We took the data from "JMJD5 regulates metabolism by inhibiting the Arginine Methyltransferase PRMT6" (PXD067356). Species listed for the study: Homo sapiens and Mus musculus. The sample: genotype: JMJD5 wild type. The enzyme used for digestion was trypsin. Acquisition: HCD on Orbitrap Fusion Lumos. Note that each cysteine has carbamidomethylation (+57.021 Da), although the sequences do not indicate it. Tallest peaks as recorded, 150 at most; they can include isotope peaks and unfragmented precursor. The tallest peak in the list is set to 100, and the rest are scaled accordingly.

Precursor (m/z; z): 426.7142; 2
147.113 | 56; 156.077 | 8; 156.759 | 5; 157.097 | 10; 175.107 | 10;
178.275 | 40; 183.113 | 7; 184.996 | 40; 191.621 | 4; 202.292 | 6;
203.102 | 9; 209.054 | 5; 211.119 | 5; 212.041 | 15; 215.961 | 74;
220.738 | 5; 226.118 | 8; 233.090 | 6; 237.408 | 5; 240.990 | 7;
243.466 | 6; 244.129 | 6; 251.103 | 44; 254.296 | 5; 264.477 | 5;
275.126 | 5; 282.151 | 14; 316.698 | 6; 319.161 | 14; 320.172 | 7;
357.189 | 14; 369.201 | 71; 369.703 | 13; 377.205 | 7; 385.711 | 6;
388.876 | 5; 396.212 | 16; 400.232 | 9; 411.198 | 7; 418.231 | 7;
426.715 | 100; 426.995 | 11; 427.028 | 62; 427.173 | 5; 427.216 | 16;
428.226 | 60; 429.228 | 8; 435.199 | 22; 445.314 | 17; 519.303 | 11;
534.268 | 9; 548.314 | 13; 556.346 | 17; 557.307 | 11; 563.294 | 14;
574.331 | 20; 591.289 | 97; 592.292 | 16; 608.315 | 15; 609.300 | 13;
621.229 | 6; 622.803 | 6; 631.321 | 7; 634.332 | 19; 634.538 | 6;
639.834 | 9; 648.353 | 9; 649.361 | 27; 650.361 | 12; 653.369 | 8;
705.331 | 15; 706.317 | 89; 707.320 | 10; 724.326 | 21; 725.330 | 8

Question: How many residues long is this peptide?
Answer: 7 residues in total.

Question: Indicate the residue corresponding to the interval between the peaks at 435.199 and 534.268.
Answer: Peak-to-peak difference 99.069; matches valine (V), residue mass 99.068.

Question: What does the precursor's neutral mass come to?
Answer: Result 851.414 Da; calc: (m/z − 1.00728) × 2.

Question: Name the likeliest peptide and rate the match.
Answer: DYRVGDK, 0.99

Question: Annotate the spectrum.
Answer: y(1) 147.11, internal VG 157.10, y(2)-H2O 244.13, a(2) 251.10, y(3) 319.16, internal YR 320.17, y(6)^2 369.20, y(6)^2 M+1 369.70, y(4) 418.23, prec^2 426.72, b(3) 435.20, b(4) 534.27, y(5)-NH3 557.31, a(5) 563.29, y(5) 574.33, b(5) 591.29, b(5) M+1 592.29, b(6) 706.32, b(6) M+1 707.32
Likely interfering peptide: AREAYNQGLKK, 3+, precursor 426.57. Ions: b(3) 357.19, b(4) 428.23, y(4) 445.31, b(6) 705.33